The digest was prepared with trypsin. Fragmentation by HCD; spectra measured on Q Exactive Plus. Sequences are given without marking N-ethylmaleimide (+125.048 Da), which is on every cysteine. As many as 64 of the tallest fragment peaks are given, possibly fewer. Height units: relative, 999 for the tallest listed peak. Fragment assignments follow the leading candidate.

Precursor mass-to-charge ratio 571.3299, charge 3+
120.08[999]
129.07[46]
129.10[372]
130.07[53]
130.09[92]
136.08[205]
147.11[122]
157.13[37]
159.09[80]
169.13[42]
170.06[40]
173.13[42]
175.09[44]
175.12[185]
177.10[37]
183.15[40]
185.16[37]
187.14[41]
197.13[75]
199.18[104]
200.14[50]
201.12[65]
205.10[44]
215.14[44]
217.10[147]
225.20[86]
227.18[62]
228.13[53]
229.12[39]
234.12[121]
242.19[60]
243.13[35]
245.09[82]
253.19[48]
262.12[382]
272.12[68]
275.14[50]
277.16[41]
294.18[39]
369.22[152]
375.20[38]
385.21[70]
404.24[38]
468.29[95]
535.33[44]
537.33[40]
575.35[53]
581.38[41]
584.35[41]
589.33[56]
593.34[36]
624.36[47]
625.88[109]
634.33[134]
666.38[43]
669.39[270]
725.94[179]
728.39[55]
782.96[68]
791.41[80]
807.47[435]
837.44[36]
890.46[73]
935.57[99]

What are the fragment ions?
immonium F (120.08), y(7) (807.47), b(2) (262.12), y(12)(2+) (669.39), y(1) (175.12), y(13)(2+) (725.94), y(3) (369.22), a(2) (234.12), y(11)(2+) (625.88), y(8) (935.57), y(4) (468.29), b(2)-17 (245.09), int. VP (197.13), y(14)(2+) (782.96), int. LS (201.12), int. IK (242.19), y(10)(2+) (575.35), int. NL (228.13), int. NL-28 (200.14), int. TI (215.14), int. VP-28 (169.13), int. LS-28 (173.13), y(5) (581.38), int. TI-28 (187.14), int. VPP (294.18), b(3) (375.20), y(7)(2+) (404.24), int. EL (243.13)

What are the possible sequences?
1. FNLSTTIKPELVPPR, confident, 99%

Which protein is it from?
FI07760p (B5RJ80), residues 550 to 564; number of other genes with the same peptide: 2.

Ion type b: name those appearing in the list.
b2 and b3.